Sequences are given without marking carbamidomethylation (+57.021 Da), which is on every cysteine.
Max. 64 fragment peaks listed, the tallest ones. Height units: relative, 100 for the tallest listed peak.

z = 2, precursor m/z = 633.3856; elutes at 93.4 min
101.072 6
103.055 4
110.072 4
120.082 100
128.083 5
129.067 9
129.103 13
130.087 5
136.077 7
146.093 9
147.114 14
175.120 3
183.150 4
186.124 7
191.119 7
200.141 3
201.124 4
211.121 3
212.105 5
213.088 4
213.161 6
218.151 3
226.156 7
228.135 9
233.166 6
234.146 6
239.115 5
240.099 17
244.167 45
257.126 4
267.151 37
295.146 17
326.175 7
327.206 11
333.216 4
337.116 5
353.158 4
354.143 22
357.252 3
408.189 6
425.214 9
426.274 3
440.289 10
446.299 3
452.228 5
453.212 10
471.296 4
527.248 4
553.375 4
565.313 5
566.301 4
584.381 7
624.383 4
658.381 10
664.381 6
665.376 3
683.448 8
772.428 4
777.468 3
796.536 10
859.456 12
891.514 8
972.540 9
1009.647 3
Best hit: QQNVLVLNIPK [0.99]
Calculated mass: 1264.7503 Da
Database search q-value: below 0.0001
Source protein: Uncharacterized protein (CAALFM_C700350CA, A0A1D8PQJ8)
Position in protein: 110-120
Taxon: Candida albicans
What each peak is: {"147.114": "y1", "244.167": "y2", "357.252": "y3", "471.296": "y4", "584.381": "y5", "683.448": "y6", "796.536": "y7", "1009.647": "y9", "257.126": "b2", "129.103": "y1-18", "130.087": "y1-17", "226.156": "y2-18", "239.115": "b2-18", "240.099": "b2-17", "353.158": "b3-18", "354.143": "b3-17", "452.228": "b4-18", "453.212": "b4-17", "565.313": "b5-18", "566.301": "b5-17", "664.381": "b6-18", "777.468": "b7-18", "891.514": "b8-18", "101.072": "a1", "624.383": "parent-18(2+)", "327.206": "int(NVL)", "426.274": "int(NVLV)", "440.289": "int(LVLN)"}
Another precursor seems to contribute: FFISNPDLVSK [z=2] - y2 234.146, b2 295.146, y3 333.216, y4 446.299, y6 658.381, y7 772.428, y8 859.456, y9 972.540

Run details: The sample is from Candida albicans. enzyme=trypsin. Fragmentation: HCD; instrument: LTQ Orbitrap Elite.